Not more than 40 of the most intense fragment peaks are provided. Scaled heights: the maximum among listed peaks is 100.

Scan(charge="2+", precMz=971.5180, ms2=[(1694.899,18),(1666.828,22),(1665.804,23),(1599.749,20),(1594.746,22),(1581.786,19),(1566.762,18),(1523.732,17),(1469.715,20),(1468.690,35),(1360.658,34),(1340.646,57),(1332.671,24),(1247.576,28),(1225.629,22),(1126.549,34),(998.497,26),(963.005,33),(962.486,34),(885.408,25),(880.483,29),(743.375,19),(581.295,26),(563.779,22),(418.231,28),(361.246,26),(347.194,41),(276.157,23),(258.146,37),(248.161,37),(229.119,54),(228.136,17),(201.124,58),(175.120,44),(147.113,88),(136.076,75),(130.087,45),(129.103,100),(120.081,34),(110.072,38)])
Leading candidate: NLGDREAELQVDQILTK
Confidence: near certain, 99%
Mods: none; Molecular formula: C82H140N24O30; Explained intensity: 43%; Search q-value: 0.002; From protein: Laminin subunit alpha-3 (LAMA3, Q16787); Position in protein: 2463-2479; Observed mass: 1941.021 Da; Stretches of unproven order: N1-L2, G3-E8
Peaks accounted for: 129.103 is y1-18, 147.113 is y1, 1340.646 is b12, 130.087 is y1-17, 248.161 is y2, 1468.690 is b13, 1126.549 is b10, 963.005 is p-17(2+), 998.497 is b9, 361.246 is y3, 885.408 is b8, 1225.629 is b11, 563.779 is b10(2+), 1581.786 is b14, 228.136 is b2

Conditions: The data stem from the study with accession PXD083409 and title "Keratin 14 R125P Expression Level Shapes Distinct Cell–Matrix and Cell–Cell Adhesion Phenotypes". The sample under study is from Homo sapiens. Protein digestion was performed with trypsin. Acquired on Q Exactive HF.